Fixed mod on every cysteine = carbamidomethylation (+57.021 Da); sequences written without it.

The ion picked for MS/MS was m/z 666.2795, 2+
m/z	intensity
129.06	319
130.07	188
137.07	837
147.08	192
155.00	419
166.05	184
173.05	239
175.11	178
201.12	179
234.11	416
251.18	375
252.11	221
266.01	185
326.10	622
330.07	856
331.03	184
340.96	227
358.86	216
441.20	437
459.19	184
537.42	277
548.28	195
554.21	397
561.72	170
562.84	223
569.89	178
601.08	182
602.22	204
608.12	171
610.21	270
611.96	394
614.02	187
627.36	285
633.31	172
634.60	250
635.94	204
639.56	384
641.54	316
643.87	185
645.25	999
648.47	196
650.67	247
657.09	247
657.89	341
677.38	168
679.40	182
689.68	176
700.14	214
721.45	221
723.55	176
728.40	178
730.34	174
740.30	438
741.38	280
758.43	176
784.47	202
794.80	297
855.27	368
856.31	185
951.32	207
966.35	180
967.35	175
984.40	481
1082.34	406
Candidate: EAM[+15.9949]EDGEIDGNK[+8.0142]
Posterior probability: 99%
Competing matches: n/a
Monoisotopic mass: 1330.5438 Da; Precursor mass error: +0.5 ppm; Cleavages seen: 8 of 11; From protein: Nucleolin (NCL, P19338); Protein positions: 628-639; Taxon: Homo sapiens; Residues whose order the peaks leave open: E1-A2, G6-E7, G10-N11
Fragment ions:
- 330.07: b3-18
- 137.07: y1-18
- 326.10: y3
- 984.40: y9
- 740.30: y7
- 441.20: y4
- 155.00: y1
- 554.21: y5
- 251.18: y2-18
- 855.27: y8
- 657.09: p-18^2
- 173.05: a2
- 856.31: y8+i
- 966.35: y9-18
- 201.12: b2

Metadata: Sample origin: Homo sapiens. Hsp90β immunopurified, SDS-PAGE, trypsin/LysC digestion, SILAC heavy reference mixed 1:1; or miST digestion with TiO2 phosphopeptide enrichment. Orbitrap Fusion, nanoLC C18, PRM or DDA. Spectra from Orbitrap Fusion. Fragment masses are of low resolution, good to about 0.5 m/z.